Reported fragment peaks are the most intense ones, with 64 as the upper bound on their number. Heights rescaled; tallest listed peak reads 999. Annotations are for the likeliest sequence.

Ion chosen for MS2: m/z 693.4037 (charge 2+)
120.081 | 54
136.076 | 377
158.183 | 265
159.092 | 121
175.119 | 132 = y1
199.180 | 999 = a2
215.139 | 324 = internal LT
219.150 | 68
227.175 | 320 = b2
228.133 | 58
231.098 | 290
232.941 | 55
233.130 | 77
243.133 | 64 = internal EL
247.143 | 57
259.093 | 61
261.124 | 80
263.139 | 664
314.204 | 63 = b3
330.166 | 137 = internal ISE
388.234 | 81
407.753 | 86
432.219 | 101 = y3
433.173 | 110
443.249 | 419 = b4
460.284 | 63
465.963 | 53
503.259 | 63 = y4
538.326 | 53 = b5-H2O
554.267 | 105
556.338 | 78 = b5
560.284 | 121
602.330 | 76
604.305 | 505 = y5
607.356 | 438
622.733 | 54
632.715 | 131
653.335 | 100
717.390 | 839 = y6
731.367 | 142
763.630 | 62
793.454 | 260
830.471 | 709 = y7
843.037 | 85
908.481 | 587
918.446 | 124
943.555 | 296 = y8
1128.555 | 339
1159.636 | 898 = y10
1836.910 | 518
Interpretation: IISELILTAQER
Confidence: high
Other candidates: n/a
Mods: none; Theoretical neutral mass: 1384.7926 Da; Precursor mass error: +0.2 ppm; Intensity explained: 51%; Cleavage: one end was not made by the enzyme

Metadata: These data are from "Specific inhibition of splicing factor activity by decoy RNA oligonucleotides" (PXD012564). Biological source: Homo sapiens. The sample: strain: HEK293; material: nuclear extract; extract: biotinylated RNA oligonucleotide pull-down. The protease used was trypsin. These spectra were measured on Q Exactive. Fragment peaks have been charge-reduced to 1+ wherever their charge could be determined.